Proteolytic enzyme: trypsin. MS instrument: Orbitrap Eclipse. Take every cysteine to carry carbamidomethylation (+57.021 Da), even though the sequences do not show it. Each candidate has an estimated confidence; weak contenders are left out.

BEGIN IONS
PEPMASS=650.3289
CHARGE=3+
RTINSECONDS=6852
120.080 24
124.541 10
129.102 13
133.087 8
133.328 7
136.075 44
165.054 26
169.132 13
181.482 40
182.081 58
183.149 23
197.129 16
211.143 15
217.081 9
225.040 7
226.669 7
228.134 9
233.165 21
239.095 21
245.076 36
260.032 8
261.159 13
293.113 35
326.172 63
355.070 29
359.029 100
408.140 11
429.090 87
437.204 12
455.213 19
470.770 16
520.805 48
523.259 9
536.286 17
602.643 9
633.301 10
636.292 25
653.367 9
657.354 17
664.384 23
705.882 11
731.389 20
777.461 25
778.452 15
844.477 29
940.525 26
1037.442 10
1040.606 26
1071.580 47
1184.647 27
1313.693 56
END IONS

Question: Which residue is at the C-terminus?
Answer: The residue is tyrosine (Y).

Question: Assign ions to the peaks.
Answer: 182.081 y1 +Y, 636.292 y5, 664.384 b6, 777.461 b7 +I, 940.525 b8 +Y, 470.770 b8++, 1071.580 b9 +M, 536.286 b9++, 1184.647 b10 +I, 1313.693 b11 +E, 657.354 b11++, 705.882 b12++ +P, 293.113 y2-H2O, 408.140 y3-H2O, 326.172 int. PID, 455.213 int. EPID, 136.075 Y immonium

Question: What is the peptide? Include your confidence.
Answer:
#1 KHGLEVIYMIEPIDEY (prob. 99%)